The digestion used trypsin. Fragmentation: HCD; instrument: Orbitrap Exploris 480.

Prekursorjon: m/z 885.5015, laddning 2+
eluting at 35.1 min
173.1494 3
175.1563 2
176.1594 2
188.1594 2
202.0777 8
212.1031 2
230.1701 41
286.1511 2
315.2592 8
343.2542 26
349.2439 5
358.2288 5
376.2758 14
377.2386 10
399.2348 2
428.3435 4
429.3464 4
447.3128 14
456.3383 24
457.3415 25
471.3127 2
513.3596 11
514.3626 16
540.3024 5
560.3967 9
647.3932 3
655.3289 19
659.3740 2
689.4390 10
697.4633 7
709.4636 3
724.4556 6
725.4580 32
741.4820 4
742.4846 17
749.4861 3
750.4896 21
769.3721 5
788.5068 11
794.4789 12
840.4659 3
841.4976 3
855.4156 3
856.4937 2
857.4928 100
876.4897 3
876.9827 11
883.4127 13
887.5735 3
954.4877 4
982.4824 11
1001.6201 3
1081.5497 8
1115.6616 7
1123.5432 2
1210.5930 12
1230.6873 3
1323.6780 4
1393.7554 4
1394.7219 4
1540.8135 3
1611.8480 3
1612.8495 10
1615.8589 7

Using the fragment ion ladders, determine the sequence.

The precursor ion (m/z 885.5015, charge 2+) has a neutral mass of 1768.988 Da.

y series read C-terminus first; origin at water plus a proton (19.018):
y1 376.2758: +357.2580 = K(+229.16)
y2 447.3128: +71.0370 = A
y3 560.3967: +113.0839 = L/I
y4 689.4390: +129.0423 = E
y5 788.5068: +99.0678 = V
y6 887.5735: +99.0667 = V
y7 1001.6201: +114.0466 = N
y8 1115.6616: +114.0415 = N
y9 1230.6873: +115.0257 = D
y10 1393.7554: +163.0681 = Y
Remaining mass between the last y ion and MH+: 376.24 = F with the terminal +229.16

b ions: N-terminus first, starting mass one proton (1.007):
b1 377.2386: +376.2313 = F with the terminal +229.16
b2 540.3024: +163.0638 = Y
b3 655.3289: +115.0265 = D
b4 769.3721: +114.0432 = N
b5 883.4127: +114.0406 = N
b6 982.4824: +99.0697 = V
b7 1081.5497: +99.0673 = V
b8 1210.5930: +129.0433 = E
b9 1323.6780: +113.0850 = L/I
b10 1394.7219: +71.0439 = A
MH+ less water exceeds the last b ion by 357.26, corresponding to K(+229.16)

Spectrum assigned to (+229.16)-FYDNNVVEIAK(+229.16) (calc. 1768.977 Da). The mass differences alone cannot distinguish L from I.

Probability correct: 0.90
Annotated peaks:
whole tag: 230.17
a1: 349.24
y1: 376.28
b1: 377.24
y2: 447.31
b2: 540.30
y3: 560.40
b3: 655.33
y4: 689.44
b4: 769.37
y5: 788.51
a5: 855.42
precursor-H2O^2: 876.49
precursor-NH3^2: 876.98
b5: 883.41
y6: 887.57
a6: 954.49
b6: 982.48
y7: 1001.62
b7: 1081.55
y8: 1115.66
b8: 1210.59
y9: 1230.69
b9: 1323.68
y10: 1393.76
b10: 1394.72